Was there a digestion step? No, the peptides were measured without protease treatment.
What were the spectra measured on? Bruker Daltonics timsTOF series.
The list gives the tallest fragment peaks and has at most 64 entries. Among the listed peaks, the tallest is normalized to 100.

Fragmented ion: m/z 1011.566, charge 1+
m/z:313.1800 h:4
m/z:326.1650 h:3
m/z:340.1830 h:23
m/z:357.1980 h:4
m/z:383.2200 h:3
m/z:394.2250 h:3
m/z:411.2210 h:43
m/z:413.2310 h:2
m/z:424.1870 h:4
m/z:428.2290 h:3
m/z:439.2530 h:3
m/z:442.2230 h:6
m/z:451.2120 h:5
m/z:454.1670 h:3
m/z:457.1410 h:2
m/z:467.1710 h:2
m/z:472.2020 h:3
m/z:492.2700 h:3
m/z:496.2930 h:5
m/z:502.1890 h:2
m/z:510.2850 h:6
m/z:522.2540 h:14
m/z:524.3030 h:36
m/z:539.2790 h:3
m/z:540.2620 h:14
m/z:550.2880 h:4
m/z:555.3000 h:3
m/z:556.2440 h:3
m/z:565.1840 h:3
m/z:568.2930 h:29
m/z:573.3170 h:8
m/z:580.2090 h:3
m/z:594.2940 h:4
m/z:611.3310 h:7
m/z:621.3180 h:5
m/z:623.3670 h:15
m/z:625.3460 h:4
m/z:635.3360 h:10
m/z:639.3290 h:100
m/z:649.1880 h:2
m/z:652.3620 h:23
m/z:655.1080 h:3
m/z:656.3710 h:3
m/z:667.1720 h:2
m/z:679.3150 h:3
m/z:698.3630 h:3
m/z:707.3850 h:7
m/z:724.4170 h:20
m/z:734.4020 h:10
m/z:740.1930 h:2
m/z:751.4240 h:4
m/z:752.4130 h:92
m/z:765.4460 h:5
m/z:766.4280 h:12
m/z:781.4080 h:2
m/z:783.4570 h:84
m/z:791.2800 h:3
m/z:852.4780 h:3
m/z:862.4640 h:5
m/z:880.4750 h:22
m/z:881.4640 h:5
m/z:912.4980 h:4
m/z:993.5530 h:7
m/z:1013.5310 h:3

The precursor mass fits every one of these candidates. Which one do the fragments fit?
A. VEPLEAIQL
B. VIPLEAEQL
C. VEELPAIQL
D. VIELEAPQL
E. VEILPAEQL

Answer: A

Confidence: very strong, 99%
Fragment matches:
* 313.1800 = int(AIQ)
* 326.1650 = b3
* 340.1830 = int(EPL)
* 411.2210 = int(PLEA)
* 439.2530 = b4
* 442.2230 = int(EAIQ)
* 524.3030 = int(PLEAI)
* 550.2880 = b5-H2O
* 555.3000 = y5-H2O
* 568.2930 = b5
* 573.3170 = y5
* 611.3310 = a6
* 621.3180 = b6-H2O
* 639.3290 = b6
* 652.3620 = int(PLEAIQ)
* 724.4170 = a7
* 734.4020 = b7-H2O
* 752.4130 = b7
* 765.4460 = y7-H2O
* 766.4280 = y7-NH3
* 783.4570 = y7
* 852.4780 = a8
* 862.4640 = b8-H2O
* 880.4750 = b8
* 881.4640 = b8 M+1
* 912.4980 = y8
* 993.5530 = precursor-H2O